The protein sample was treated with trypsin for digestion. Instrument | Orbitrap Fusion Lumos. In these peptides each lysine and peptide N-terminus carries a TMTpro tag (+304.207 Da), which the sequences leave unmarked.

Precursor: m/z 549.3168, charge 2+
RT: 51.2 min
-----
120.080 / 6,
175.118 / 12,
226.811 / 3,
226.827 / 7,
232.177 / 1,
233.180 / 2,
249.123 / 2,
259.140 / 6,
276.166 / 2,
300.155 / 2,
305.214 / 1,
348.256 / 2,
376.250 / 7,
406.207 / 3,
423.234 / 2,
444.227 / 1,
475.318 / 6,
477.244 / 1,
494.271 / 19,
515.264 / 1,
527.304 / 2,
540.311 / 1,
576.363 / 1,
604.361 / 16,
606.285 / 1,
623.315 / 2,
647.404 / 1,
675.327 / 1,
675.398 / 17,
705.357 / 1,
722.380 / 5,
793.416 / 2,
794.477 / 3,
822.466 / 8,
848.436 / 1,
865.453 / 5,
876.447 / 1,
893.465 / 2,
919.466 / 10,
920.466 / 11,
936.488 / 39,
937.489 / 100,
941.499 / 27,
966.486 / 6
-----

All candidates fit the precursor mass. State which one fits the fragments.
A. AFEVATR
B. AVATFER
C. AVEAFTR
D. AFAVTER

Candidate C. A count of matched b and y ions gives 5 for A, 7 for B, 11 for C and 4 for D.

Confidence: very strong
Assigned peaks:
m/z 120.080: imm(F)
m/z 175.118: y1
m/z 259.140: y2-NH3
m/z 276.166: y2
m/z 300.155: int. VEA
m/z 305.214: intact tag
m/z 348.256: a1
m/z 376.250: b1
m/z 406.207: y3-NH3
m/z 423.234: y3
m/z 475.318: b2
m/z 477.244: y4-NH3
m/z 494.271: y4
m/z 540.311: parent-H2O++
m/z 576.363: a3
m/z 604.361: b3
m/z 606.285: y5-NH3
m/z 623.315: y5
m/z 647.404: a4
m/z 675.398: b4
m/z 705.357: y6-NH3
m/z 722.380: y6
m/z 794.477: a5
m/z 822.466: b5